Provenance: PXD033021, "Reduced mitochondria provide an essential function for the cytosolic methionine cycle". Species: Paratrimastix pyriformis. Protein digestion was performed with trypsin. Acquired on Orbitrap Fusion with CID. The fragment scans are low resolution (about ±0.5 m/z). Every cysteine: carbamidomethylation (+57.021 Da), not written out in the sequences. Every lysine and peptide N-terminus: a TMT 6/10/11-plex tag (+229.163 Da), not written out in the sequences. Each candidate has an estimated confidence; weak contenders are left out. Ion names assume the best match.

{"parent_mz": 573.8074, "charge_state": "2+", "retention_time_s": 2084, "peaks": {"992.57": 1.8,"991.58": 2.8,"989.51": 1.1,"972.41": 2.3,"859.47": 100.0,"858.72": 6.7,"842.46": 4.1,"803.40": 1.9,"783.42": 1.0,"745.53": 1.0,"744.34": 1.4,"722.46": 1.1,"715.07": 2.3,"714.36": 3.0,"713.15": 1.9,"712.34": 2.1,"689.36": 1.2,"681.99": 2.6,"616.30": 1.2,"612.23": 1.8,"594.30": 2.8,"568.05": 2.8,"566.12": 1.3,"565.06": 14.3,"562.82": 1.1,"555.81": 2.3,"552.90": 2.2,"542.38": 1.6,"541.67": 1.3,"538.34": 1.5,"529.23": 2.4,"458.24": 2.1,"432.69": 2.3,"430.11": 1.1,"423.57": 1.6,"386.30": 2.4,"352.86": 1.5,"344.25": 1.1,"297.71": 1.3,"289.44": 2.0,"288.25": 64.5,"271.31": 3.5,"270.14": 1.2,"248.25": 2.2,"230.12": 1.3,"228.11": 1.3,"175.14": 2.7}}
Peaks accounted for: y1 (175.14); y2 (288.25); b2 (458.24); b3 (529.23); b6 (859.47); b7 (972.41); y2-NH3 (271.31); y3-NH3 (386.30); b6-NH3 (842.46); precursor-H2O²⁺ (565.06)
Peptide call: NNASQDLR
Probability correct: 99%
Modifications: only the fixed ones; Precursor mass error: +0.9 ppm; Share of listed intensity explained: 74%; Bond coverage: 4 of 7; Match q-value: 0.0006; Protein's organism: Paratrimastix pyriformis; Measured neutral mass: 1145.600 Da; Residues whose order the peaks leave open: N1-N2, S4-D6